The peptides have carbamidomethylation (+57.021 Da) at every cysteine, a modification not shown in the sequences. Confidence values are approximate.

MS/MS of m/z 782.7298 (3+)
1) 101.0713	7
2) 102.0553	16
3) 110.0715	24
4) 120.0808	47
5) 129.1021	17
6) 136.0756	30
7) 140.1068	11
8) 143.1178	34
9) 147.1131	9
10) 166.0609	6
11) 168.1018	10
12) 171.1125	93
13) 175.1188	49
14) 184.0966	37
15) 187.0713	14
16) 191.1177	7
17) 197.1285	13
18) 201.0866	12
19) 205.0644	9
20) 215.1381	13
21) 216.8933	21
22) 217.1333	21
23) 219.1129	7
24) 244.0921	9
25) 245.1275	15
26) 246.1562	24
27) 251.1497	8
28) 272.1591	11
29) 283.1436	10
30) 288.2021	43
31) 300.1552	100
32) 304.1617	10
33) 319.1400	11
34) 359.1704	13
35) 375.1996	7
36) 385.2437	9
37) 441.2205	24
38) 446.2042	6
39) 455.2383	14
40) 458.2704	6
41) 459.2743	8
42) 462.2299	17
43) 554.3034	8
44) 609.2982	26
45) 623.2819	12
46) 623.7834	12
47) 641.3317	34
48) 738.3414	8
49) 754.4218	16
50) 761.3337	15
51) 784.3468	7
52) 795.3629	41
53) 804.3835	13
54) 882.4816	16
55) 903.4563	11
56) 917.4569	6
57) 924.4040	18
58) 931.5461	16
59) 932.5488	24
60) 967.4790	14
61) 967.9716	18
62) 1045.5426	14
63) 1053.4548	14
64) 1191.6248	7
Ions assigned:
y1 +R	175.1188
y2 +E	304.1617
y3 +H	441.2205
y4 +I	554.3034
y5 +S	641.3317
y6 +L	754.4218
y7 +Q	882.4816
y8 +Y	1045.5426
y15^2	967.4790
b2 +VA	171.1125
b3 +E	300.1552
a2	143.1178
a3	272.1591
int(AE)	201.0866
int(PF-28)	217.1333
int(PF)	245.1275
int(IH)	251.1497
int(PFN)	359.1704
int(PFNS)	446.2042
immonium Q	101.0713
immonium E	102.0553
immonium H	110.0715
immonium F	120.0808
immonium Y	136.0756
Putative IDs:
- VAEIPFNSTNK(+100.02)YQLSIHER (99%)
Mods: succinylation on K11
Molecular formula: C104H160N28O34
Error: +1.0 ppm
Intensity explained: 52%
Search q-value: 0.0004
Protein's organism: Mus musculus
Observed mass: 2345.168 Da
Further peaks fit a co-eluting peptide: AFVHWYVGEGM(+15.99)EEGEFSEAR [z=3] - b2 219.1129, y2 246.1562, y3 375.1996, b4 455.2383, y4 462.2299, y5 609.2982, y6 738.3414, y7 795.3629, b6 804.3835, b7 903.4563, y8 924.4040, y9 1053.4548

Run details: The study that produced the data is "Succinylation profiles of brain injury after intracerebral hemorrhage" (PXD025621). The sample was taken from Mus musculus. Digestion enzyme: trypsin. Mass spectrometer: Q Exactive HF. Fragmentation method: HCD.